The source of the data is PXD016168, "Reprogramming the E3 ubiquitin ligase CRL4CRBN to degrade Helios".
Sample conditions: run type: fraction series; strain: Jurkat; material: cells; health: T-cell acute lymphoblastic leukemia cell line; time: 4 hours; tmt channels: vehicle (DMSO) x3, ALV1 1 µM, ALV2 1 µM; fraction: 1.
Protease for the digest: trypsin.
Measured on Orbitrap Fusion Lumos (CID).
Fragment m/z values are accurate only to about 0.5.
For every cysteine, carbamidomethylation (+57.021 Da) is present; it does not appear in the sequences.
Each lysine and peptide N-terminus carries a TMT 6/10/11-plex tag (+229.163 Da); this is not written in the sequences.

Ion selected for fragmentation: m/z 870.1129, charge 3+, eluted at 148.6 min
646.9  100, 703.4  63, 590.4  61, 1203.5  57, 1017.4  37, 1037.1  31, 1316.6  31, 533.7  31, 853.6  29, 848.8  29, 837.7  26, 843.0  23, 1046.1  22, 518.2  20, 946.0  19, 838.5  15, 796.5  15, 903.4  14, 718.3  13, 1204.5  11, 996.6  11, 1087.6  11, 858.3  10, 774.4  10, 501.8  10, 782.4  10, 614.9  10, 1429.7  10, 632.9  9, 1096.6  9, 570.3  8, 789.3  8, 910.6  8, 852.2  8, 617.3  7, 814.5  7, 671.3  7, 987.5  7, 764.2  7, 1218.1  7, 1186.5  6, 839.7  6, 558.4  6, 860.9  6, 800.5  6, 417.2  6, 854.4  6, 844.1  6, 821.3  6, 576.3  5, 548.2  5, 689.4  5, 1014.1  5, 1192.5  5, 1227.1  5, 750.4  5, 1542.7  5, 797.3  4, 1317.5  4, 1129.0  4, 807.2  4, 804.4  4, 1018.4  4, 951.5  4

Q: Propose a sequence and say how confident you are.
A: {"IVGAPM[Oxidation]HDLLLWNNATVTTCH": "99%"}

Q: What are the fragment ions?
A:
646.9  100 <b(10)++>, 703.4  63 <b(11)++>, 590.4  61 <b(9)++>, 1203.5  57 <y(10)>, 1017.4  37 <y(9)>, 1037.1  31 <b(17)-H2O++>, 1316.6  31 <y(11)>, 533.7  31 <b(8)++>, 853.6  29 <b(13)++>, 848.8  29 <?>, 837.7  26 <?>, 843.0  23 <?>, 1046.1  22 <b(17)++>, 518.2  20 <y(4)>, 946.0  19 <b(15)++>, 838.5  15 <?>, 796.5  15 <b(12)++ or b(6)-H2O>, 903.4  14 <y(8)>, 718.3  13 <y(6)>, 1204.5  11 <y(10) M+1>, 996.6  11 <b(16)++>, 1087.6  11 <b(18)-H2O++>, 858.3  10 <?>, 774.4  10 <?>, 501.8  10 <?>, 782.4  10 <?>, 614.9  10 <?>, 1429.7  10 <y(12)>, 632.9  9 <?>, 1096.6  9 <b(18)++>, 570.3  8 <b(4)>, 789.3  8 <y(7)>, 910.6  8 <b(14)++>, 852.2  8 <?>, 617.3  7 <y(5)>, 814.5  7 <b(6)>, 671.3  7 <?>, 987.5  7 <b(16)-H2O++>, 764.2  7 <?>, 1218.1  7 <b(20)-H2O++>, 1186.5  6 <y(10)-NH3>, 839.7  6 <?>, 558.4  6 <?>, 860.9  6 <?>, 800.5  6 <?>, 417.2  6 <y(3)>, 854.4  6 <?>, 844.1  6 <?>, 821.3  6 <?>, 576.3  5 <?>, 548.2  5 <?>, 689.4  5 <?>, 1014.1  5 <?>, 1192.5  5 <?>, 1227.1  5 <b(20)++>, 750.4  5 <?>, 1542.7  5 <y(13)>, 797.3  4 <?>, 1317.5  4 <y(11) M+1>, 1129.0  4 <?>, 807.2  4 <?>, 804.4  4 <?>, 1018.4  4 <y(9) M+1>, 951.5  4 <b(7)>